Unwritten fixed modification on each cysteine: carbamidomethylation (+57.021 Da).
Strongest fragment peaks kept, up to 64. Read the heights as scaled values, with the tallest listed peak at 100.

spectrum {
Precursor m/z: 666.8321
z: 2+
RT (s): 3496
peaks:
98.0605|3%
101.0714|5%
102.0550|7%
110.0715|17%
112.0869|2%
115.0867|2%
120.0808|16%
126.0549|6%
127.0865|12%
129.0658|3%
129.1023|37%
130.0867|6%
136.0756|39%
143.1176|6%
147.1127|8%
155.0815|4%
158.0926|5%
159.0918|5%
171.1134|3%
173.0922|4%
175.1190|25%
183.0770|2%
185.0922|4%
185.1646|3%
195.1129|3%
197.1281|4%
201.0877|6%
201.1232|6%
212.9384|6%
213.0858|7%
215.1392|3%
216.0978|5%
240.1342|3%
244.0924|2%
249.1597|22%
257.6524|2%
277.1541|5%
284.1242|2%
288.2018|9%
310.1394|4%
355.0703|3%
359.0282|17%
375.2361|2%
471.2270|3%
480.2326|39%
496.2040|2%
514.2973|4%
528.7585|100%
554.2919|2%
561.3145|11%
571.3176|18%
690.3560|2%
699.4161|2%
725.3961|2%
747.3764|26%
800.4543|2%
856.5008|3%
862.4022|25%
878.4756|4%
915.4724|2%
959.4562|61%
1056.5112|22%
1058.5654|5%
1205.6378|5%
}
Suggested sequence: LYPPDGEWTVR
Chance of being right: 99%
Modifications: none
Formula: C62H89N15O18
Monoisotopic mass: 1331.6510 Da
Backbone bonds with an ion: 8 of 10
Observed mass: 1331.650 Da
Peak labels:
102.0550,Imm-E
112.0869,Imm-R-NH3
136.0756,Imm-Y
158.0926,y1-NH3
159.0918,Imm-W
175.1190,y1
185.0922,internal PD-CO
195.1129,internal PP
201.1232,internal TV
213.0858,internal PD
249.1597,a2
277.1541,b2
310.1394,internal PPD
375.2361,y3
471.2270,y8-H2O++
480.2326,y8++
496.2040,internal PPDGE
528.7585,y9++
561.3145,y4
690.3560,y5
747.3764,y6
862.4022,y7
959.4562,y8
1056.5112,y9

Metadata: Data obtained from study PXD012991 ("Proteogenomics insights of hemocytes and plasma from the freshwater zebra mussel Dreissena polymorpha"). The sample derives from Dreissena polymorpha. Proteolytic enzyme: trypsin. The instrument was Q Exactive.